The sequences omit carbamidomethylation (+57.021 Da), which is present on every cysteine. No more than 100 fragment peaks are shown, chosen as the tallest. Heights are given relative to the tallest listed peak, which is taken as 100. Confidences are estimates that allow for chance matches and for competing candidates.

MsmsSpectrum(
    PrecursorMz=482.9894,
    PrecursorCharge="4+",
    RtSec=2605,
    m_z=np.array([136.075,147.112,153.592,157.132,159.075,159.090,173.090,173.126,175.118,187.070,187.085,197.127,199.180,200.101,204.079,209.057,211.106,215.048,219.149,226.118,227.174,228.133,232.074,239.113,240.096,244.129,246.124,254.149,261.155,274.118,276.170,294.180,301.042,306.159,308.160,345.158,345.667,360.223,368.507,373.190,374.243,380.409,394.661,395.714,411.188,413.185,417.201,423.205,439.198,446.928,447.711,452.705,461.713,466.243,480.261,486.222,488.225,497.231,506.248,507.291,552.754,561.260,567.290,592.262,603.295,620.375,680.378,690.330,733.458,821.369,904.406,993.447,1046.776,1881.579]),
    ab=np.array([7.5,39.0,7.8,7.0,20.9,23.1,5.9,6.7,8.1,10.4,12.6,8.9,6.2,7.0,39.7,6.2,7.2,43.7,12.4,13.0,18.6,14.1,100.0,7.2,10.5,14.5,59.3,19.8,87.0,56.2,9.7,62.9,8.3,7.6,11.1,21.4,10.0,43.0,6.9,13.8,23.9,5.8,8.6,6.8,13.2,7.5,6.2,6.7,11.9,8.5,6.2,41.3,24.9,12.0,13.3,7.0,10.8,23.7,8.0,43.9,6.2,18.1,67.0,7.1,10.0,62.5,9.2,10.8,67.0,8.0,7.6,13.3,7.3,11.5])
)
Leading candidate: VQTHHSMTAQQISWFK (prob. 99%)
PTMs: none
Molecular formula: C86H129N25O24S
Monoisotopic mass: 1927.9363 Da
Precursor error: -4.0 ppm
Explained intensity: 31%
Bond coverage: 13 of 15
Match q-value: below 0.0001
From protein: Aconitate hydratase A (acnA, A0A0K2G845)
Position in protein: 724-739
Residues the ladder does not order: V1-Q2, T3-H4
Peak labels:
147.112 y1
159.090 imm. W
211.106 b2-NH3
228.133 b2
276.170 y2-H2O
294.180 y2
345.667 b6++
395.714 y6-H2O++
411.188 b7++
452.705 b8-H2O++
461.713 b8++
466.243 b4
480.261 y3
488.225 b9-H2O++
497.231 b9++
561.260 b10++
567.290 y4
603.295 b5
680.378 y5
690.330 b6
821.369 b7
904.406 b8-H2O
993.447 b9
Likely also present: ACILFVNK, charge 2, m/z 482.77; its peaks: b2 232.074, y2 261.155, b3 345.158, y3 360.223, y4 507.291, y5 620.375, y6 733.458

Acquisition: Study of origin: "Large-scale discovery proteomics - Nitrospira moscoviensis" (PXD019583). The sample derives from Nitrospira moscoviensis. Conditions of this sample: run type: fraction series; strain: M-1; genome: NZ_CP011801.1; material: cells; medium: NOB mineral salts medium with nitrite; setting: membrane bioreactor, steady state; extract: soluble protein fraction, high pH reversed-phase fractionated; fraction: high pH fraction 8. Proteins were cut into peptides with trypsin. MS/MS acquired on Q Exactive.